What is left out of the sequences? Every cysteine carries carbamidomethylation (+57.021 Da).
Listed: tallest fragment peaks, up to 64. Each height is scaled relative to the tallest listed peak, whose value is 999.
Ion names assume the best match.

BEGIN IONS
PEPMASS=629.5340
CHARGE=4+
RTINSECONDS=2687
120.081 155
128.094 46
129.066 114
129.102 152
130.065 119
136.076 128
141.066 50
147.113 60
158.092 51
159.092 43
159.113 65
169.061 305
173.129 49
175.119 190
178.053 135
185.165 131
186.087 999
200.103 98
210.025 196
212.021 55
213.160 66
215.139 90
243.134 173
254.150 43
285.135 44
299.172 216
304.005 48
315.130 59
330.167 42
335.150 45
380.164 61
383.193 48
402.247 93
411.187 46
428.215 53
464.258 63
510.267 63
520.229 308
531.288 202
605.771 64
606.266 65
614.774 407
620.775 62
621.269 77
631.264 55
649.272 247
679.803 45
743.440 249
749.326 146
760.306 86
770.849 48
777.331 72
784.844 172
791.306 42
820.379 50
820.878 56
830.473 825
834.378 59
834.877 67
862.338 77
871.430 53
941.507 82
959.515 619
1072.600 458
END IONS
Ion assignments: 614.774 [b11-17(2+)] | 520.229 [y4] | 649.272 [y5] | 299.172 [internal VAQ] | 175.119 [y1] | 784.844 [b14(2+)] | 120.081 [Imm-F] | 749.326 [b13(2+)] | 760.306 [y6-17] | 862.338 [b7] | 777.331 [y6] | 834.877 [b15(2+) M+1] | 380.164 [y6-18(2+)] | 315.130 [internal QEG] | 834.378 [b15(2+)] | 631.264 [y5-18] | 428.215 [internal VAQE] | 158.092 [y1-17] | 770.849 [y14(2+)] | 411.187 [internal N[-17.0265]EAI] | 335.150 [y2] | 791.306 [b6]
Ranking:
#1 CFEKN[-17.0265]EAIQAAHDAVAQEGQCR - favoured
Measured neutral mass: 2514.107 Da

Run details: The sample is from Homo sapiens. Sample conditions: material: oocyte (single cell); time: germinal vesicle stage; treatment: none (immature). Enzyme used for proteolysis: trypsin. Acquired on Q Exactive HF with HCD.